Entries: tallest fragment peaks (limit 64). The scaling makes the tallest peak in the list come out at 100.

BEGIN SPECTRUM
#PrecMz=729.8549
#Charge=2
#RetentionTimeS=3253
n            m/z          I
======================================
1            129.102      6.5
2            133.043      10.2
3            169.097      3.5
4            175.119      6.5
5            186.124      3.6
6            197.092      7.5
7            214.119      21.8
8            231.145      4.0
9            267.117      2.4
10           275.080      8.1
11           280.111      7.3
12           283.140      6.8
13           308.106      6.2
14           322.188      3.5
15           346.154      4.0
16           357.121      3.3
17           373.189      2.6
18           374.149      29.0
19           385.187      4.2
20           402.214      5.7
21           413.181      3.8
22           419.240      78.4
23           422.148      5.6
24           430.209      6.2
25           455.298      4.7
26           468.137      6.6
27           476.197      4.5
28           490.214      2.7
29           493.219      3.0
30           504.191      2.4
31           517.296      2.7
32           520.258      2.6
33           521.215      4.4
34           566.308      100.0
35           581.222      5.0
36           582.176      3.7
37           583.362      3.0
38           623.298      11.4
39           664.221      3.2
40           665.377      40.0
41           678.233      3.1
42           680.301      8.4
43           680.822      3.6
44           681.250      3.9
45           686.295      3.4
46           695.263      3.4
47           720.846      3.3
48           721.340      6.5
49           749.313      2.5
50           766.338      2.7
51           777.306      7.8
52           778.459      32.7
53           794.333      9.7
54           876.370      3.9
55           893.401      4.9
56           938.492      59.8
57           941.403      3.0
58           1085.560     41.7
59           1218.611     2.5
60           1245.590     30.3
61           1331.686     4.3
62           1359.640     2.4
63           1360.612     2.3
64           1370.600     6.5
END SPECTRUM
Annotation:
y1 +R 175.119
y2 +F 322.188
y3 +P 419.240
y4 +F 566.308
y5 +V 665.377
y6 +L 778.459
y7 +C[Carbamidomethyl] 938.492
y8 +F 1085.560
y9 +C[Carbamidomethyl] 1245.590
y9^2 623.298
y10 +N 1359.640
b2 +VN 214.119
b3 +C[Carbamidomethyl] 374.149
b4 +F 521.215
b5 +C[Carbamidomethyl] 681.250
b6 +L 794.333
b7 +V 893.401
y3-NH3 402.214
b2-NH3 197.092
b3-NH3 357.121
b4-NH3 504.191
b5-NH3 664.221
b6-NH3 777.306
b7-NH3 876.370
a2 186.124
a3 346.154
a4 493.219
a6 766.338
precursor-H2O^2 720.846
precursor-NH3^2 721.340
internal NC[Carbamidomethyl] 275.080
internal C[Carbamidomethyl]F-CO 280.111
internal C[Carbamidomethyl]F 308.106
internal C[Carbamidomethyl]LV 373.189
internal NC[Carbamidomethyl]F 422.148
internal C[Carbamidomethyl]FC[Carbamidomethyl] 468.137
internal FC[Carbamidomethyl]LV 520.258
internal C[Carbamidomethyl]FC[Carbamidomethyl]L 581.222
internal NC[Carbamidomethyl]FC[Carbamidomethyl] 582.176
C(cam) immonium 133.043
Top candidate: VNC[Carbamidomethyl]FC[Carbamidomethyl]LVFPFR
Conf.: very high, 99%
Elemental formula: C68H99N17O15S2
Calculated monoisotopic mass: 1457.6948 Da
Mass error: +0.3 ppm
Matched intensity: 86%
Neutral mass: 1457.695 Da

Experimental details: The sample: run type: standard. For these spectra the fragmentation method was HCD. The sample consists of synthetic peptides.